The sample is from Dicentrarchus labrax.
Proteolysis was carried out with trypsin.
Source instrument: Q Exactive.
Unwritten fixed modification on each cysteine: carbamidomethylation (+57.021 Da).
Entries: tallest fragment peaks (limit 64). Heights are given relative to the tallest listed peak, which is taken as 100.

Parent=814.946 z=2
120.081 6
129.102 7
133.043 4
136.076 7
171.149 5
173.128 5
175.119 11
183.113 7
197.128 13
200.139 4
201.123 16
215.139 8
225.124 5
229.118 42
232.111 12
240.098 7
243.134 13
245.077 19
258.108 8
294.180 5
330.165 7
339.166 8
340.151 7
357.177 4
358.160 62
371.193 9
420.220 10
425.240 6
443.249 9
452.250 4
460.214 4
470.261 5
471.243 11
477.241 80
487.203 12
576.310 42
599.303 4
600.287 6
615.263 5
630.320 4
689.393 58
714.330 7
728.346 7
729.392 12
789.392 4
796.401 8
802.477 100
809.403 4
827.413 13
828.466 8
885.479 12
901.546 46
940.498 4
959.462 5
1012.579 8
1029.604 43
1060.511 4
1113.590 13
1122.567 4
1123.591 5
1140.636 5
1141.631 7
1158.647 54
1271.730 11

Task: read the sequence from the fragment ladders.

The precursor m/z of 814.946 at charge 2+ translates to a neutral mass of 1627.877 Da.

Take water plus a proton (19.018) as the start and read the y series from the C-terminus:
y1 175.119: +156.101 = R
y? 420.220: +245.101 = a gap consistent with M + N
y? 477.241: +57.021 = G
y? 576.310: +99.069 = V
y? 689.393: +113.083 = L/I
y? 802.477: +113.084 = L/I
y? 901.546: +99.069 = V
y? 1029.604: +128.058 = Q
y? 1158.647: +129.043 = E
y? 1271.730: +113.083 = L/I
Last y ion to MH+: 357.15 = residues not identified by this step

From the N-terminus, the b series, with one proton (1.007) as its origin:
b2 229.118: +228.111 = a gap consistent with D + L/I, or E + V, or M + P
b3 358.160: +129.042 = E
b4 471.243: +113.083 = L/I
b5 600.287: +129.044 = E
b6 728.346: +128.059 = Q
b7 827.413: +99.067 = V
b8 940.498: +113.085 = L/I

These singly charged ions give only part of the sequence: {228.111}ELEQVLLVG{245.101}R. Mass does not tell L from I, so L stands for either.

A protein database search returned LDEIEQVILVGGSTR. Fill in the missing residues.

228.111 = LD (calculated 228.111)
245.101 = GST (calculated 245.101)
Peptide mass: 1627.878 Da (calculated).

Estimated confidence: near certain, 99%
Ion assignments: 175.119 y1 | 201.123 a2 | 215.139 internal-EI-CO | 225.124 internal-EI-H2O | 229.118 b2 | 240.098 internal-EQ-H2O | 243.134 internal-EI | 245.077 internal-DE | 258.108 internal-EQ | 330.165 a3 | 339.166 internal-EQV-H2O | 340.151 b3-H2O | 357.177 internal-EQV | 358.160 b3 | 371.193 internal-IEQ | 420.220 y4 | 443.249 a4 | 460.214 y5-NH3 | 470.261 internal-IEQV | 471.243 b4 | 477.241 y5 | 487.203 internal-DEIE | 576.310 y6 | 600.287 b5 | 689.393 y7 | 728.346 b6 | 802.477 y8 | 809.403 b7-H2O | 827.413 b7 | 901.546 y9 | 940.498 b8 | 1012.579 y10-NH3 | 1029.604 y10 | 1140.636 y11-H2O | 1141.631 y11-H2O M+1 | 1158.647 y11 | 1271.730 y12